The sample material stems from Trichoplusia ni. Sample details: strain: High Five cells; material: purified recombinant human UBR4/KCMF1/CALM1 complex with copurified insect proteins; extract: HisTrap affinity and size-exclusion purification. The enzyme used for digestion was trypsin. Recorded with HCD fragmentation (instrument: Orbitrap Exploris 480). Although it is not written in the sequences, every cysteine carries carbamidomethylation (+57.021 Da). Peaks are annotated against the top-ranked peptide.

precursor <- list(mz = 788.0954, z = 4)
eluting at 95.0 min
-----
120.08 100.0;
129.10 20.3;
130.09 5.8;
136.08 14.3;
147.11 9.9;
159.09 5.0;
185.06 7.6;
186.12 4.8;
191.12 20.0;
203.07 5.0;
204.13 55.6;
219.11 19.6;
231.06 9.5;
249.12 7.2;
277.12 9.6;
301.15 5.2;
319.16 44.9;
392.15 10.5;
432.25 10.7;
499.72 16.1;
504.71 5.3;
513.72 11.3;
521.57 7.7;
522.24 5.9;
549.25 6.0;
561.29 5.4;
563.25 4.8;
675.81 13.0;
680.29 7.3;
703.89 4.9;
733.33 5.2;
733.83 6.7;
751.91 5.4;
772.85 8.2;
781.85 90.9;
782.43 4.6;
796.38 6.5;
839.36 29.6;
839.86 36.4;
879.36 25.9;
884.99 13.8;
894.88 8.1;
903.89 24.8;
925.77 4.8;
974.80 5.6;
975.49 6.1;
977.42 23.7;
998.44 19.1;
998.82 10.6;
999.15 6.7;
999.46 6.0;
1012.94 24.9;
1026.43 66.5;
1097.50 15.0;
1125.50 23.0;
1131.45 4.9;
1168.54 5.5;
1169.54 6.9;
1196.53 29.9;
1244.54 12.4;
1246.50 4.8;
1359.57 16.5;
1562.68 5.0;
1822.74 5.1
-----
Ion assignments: 147.11 is y1 +K | 204.13 is y2 +G | 319.16 is y3 +N(+0.98) | 432.25 is y4 +L | 561.29 is y5 +E | 675.81 is y12^2 | 733.33 is y13^2 +D | 1562.68 is y14 +P | 781.85 is y14^2 | 521.57 is y14^3 | 839.36 is y15^2 +D | 903.89 is y16^2 +E | 977.42 is y17^2 +F | 1012.94 is y18^2 +A | 231.06 is b2 +DD | 879.36 is b9 | 1026.43 is b10 +F | 513.72 is b10^2 | 1125.50 is b11 +V | 563.25 is b11^2 | 1196.53 is b12 +A | 1359.57 is b25^2 | 129.10 is y1-18 | 130.09 is y1-17 | 186.12 is y2-18 | 301.15 is y3-18 | 772.85 is y14-18^2 | 894.88 is y16-18^2 | 504.71 is b10-18^2 | 203.07 is a2 | 998.44 is a10 | 1097.50 is a11 | 1168.54 is a12 | 191.12 is AF-28 internal | 219.11 is AF internal | 249.12 is FE-28 internal | 277.12 is FE internal | 392.15 is FED internal | 120.08 is imm(F) | 733.83 is y13^2 13C | 839.86 is y15^2 13C | 1169.54 is a12 13C
Proposed sequence: DDGSSRGFGFVAFEDPDAAERACMELN(+0.98)GK (confidence 99%)
Mods: deamidation on N27
Chemical formula: C132H197N37O49S2
Monoisotopic mass: 3148.3502 Da
Error: +0.7 ppm
Share of listed intensity explained: 84%
Cleavages seen: 15 of 28
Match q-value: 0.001
Observed mass: 3148.352 Da
Stretches of unproven order: G3-G9, A18-M24